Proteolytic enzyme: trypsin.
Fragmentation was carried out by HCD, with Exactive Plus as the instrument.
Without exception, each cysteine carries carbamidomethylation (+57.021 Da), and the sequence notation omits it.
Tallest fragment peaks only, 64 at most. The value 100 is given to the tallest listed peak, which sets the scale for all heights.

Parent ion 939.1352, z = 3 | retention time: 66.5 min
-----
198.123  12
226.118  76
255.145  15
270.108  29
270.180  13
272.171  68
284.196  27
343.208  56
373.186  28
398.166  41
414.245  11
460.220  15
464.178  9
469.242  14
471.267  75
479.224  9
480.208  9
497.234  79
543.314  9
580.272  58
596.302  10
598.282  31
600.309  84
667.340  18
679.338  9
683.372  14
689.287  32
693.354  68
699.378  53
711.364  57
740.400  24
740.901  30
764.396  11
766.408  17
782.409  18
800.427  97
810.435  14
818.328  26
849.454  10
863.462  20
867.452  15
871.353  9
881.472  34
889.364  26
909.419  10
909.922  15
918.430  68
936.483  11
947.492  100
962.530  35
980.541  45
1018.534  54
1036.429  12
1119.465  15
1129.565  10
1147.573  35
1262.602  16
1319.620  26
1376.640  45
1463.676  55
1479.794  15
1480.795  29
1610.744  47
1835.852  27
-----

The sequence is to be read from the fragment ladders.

A precursor at m/z 939.1352 with charge 3+ means a neutral mass of 2814.384 Da.

y ions read from the C-terminal end; the starting point is water plus a proton (19.018):
y2 272.171: +253.153 = a gap that may be P + R (this step gives no order)
y3 343.208: +71.037 = A
y4 414.245: +71.037 = A
y5 471.267: +57.022 = G
y6 600.309: +129.042 = E
y7 699.378: +99.069 = V
y8 800.427: +101.049 = T
y9 947.492: +147.065 = F
y10 1018.534: +71.042 = A
y11 1147.573: +129.039 = E
y12 1262.602: +115.029 = D
y13 1319.620: +57.018 = G
y14 1376.640: +57.020 = G
y15 1463.676: +87.036 = S
y16 1610.744: +147.068 = F
y18 1835.852: +225.108 = a gap that may be P + Q (this step gives no order)
Intact peptide (MH+) less the final y ion: 979.54 = a gap of unknown composition

b-ion ladder, read starting at the N-terminus, from a single proton (1.007):
b? 270.180: +269.173 = a gap that may be L/I + R (this step gives no order)
b? 667.340: +397.160 = a gap of unknown composition
b? 766.408: +99.068 = V
b? 867.452: +101.044 = T
b? 980.541: +113.089 = L/I

Partial sequence: {269.173}{397.160}VTL{225.108}FSGGDEAFTVEGAA{253.153}. I and L are not distinguished.

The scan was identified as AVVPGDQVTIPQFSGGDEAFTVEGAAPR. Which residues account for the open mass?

269.173 = AVV (calculated 269.174)
397.160 = PGDQ (calculated 397.160)
225.108 = PQ (calculated 225.111)
253.153 = PR (calculated 253.154)
Its calculated mass is 2814.382 Da, and the precursor gives 2814.384.

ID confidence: 99%
Labelled peaks: 272.171 [y2], 343.208 [y3], 414.245 [y4], 471.267 [y5], 600.309 [y6], 699.378 [y7], 800.427 [y8], 947.492 [y9], 1018.534 [y10], 1147.573 [y11], 1262.602 [y12], 1319.620 [y13], 1376.640 [y14], 1463.676 [y15], 1610.744 [y16], 1835.852 [y18], 918.430 [y18++], 270.180 [b3], 667.340 [b7], 766.408 [b8], 867.452 [b9], 980.541 [b10], 255.145 [y2-NH3], 782.409 [y8-H2O], 1129.565 [y11-H2O], 909.419 [y18-H2O++], 909.922 [y18-NH3++], 849.454 [b9-H2O], 962.530 [b10-H2O], 198.123 [PQ-CO internal], 226.118 [PQ internal], 270.108 [PGD internal], 373.186 [PQF internal], 398.166 [PGDQ internal], 460.220 [PQFS internal], 497.234 [PGDQV internal], 598.282 [PGDQVT internal]